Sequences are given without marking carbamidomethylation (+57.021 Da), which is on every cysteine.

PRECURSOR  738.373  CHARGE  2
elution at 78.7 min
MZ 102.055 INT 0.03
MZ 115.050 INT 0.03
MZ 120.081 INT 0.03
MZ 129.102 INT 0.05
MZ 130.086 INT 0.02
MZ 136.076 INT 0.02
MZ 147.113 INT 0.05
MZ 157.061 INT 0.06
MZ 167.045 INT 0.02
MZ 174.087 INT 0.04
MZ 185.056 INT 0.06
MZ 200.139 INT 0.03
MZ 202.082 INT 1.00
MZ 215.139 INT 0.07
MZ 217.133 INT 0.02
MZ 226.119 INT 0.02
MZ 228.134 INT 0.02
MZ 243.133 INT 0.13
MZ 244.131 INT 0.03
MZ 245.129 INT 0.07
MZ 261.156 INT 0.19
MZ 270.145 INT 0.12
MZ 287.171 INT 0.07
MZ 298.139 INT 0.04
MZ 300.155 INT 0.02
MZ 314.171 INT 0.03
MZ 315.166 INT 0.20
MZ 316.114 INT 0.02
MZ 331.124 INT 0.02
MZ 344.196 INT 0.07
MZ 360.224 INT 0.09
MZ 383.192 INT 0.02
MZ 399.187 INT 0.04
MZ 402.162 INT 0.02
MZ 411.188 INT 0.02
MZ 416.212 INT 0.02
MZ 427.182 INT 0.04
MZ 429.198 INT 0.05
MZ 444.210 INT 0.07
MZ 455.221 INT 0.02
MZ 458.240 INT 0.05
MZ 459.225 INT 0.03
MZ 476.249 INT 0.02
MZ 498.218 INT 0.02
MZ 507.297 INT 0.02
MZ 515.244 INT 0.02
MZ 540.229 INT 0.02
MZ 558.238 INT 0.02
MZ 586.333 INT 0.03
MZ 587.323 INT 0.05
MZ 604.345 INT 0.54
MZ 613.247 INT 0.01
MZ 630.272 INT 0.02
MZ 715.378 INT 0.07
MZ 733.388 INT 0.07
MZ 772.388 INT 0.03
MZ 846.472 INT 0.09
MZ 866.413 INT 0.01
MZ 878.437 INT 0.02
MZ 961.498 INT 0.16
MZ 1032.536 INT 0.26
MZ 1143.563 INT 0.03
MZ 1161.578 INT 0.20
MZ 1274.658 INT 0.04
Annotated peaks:
- b(2), 202.082
- y(5), 604.345
- y(9), 1032.536
- b(3), 315.166
- y(10), 1161.578
- y(2), 261.156
- y(8), 961.498
- internal-IE, 243.133
- y(7), 846.472
- y(3), 360.224
- internal-IE-CO, 215.139
- y(6), 733.388
- y(6)-H2O, 715.378
- b(4), 444.210
- a(3), 287.171
- internal-PF, 245.129
- internal-PFV, 344.196
- b(2)-NH3, 185.056
- y(1)-H2O, 129.102
- internal-IEAD, 429.198
- y(1), 147.113
- y(5)-NH3, 587.323
- internal-PFVN, 458.240
- b(4)-NH3, 427.182
- y(11), 1274.658
- b(3)-NH3, 298.139
- a(2), 174.087
- y(10)-H2O, 1143.563
- y(2)-NH3, 244.131
- internal-IEA, 314.171
- F immonium, 120.081
- internal-NI-CO, 200.139
- E immonium, 102.055
- b(6), 630.272
- internal-NI, 228.134
- a(4), 416.212
- internal-PF-CO, 217.133
- b(5), 515.244
- b(5)-NH3, 498.218
- y(4), 507.297
- y(1)-NH3, 130.086
- internal-EAD, 316.114
- internal-ADL, 300.155
- b(6)-NH3, 613.247
Best hit: SNIEADLEPFVNK, 0.99
Calculated monoisotopic mass: 1474.7304 Da; Bonds covered: 11 of 12

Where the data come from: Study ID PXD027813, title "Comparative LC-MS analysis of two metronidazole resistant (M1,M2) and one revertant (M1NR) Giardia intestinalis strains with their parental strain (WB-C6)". Material from Giardia lamblia ATCC 50803 was analysed. The digesting enzyme was trypsin. The mass spectrometer used was Q Exactive Plus, with HCD as the fragmentation method.